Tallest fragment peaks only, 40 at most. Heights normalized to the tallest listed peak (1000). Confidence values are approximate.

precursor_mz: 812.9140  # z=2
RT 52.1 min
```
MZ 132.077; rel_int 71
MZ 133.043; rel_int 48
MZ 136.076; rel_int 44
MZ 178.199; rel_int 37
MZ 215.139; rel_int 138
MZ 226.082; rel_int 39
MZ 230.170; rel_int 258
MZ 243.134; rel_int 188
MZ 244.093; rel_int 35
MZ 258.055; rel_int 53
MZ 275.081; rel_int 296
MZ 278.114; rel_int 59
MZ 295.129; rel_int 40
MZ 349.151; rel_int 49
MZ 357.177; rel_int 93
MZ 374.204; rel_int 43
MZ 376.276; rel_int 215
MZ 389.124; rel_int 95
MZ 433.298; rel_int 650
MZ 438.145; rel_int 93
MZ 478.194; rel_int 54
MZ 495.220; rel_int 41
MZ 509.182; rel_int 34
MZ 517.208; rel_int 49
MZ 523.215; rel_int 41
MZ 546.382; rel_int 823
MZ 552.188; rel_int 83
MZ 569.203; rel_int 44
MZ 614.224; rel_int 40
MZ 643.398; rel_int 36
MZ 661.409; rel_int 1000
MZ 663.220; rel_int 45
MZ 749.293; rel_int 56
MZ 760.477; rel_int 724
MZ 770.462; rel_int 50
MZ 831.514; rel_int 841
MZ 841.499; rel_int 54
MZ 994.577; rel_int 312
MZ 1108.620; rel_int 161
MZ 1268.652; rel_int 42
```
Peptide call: LENC[Carbamidomethyl]NYAVDLGK[TMT6plex] - 99%
Modified residues: carbamidomethylation on C4 and a TMT 6/10/11-plex tag on K12 | Precursor mass error: +0.3 ppm | Bond coverage: 10 of 11 | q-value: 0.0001 | Organism: Mus musculus | Residues the ladder does not order: L1-E2
Interpreted peaks: {"y1": 376.276, "y2": 433.298, "y3": 546.382, "y4": 661.409, "y5": 760.477, "y6": 831.514, "y7": 994.577, "y8": 1108.620, "y9": 1268.652, "b2": 243.134, "b3": 357.177, "b4": 517.208, "y4-H2O": 643.398, "b5-NH3": 614.224, "a2": 215.139, "int EN-H2O": 226.082, "int EN": 244.093, "int NC[Carbamidomethyl]": 275.081, "int NY": 278.114, "int NYA": 349.151, "int NC[Carbamidomethyl]N": 389.124, "int C[Carbamidomethyl]NY": 438.145, "int C[Carbamidomethyl]NYA": 509.182, "int NC[Carbamidomethyl]NY": 552.188, "imm. C(cam)": 133.043, "imm. Y": 136.076, "tag ion": 230.170}

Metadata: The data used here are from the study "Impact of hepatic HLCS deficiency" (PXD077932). Source organism: Mus musculus. Sample conditions: run type: fraction series; material: liver; genotype: Hlcs floxed; time: 24 h fasted; tmt mix: eGFP-injected control and iCre-injected Hlcs liver knockout; fraction: 19. Protein digestion was performed with trypsin. Measured on Orbitrap Fusion Lumos (HCD).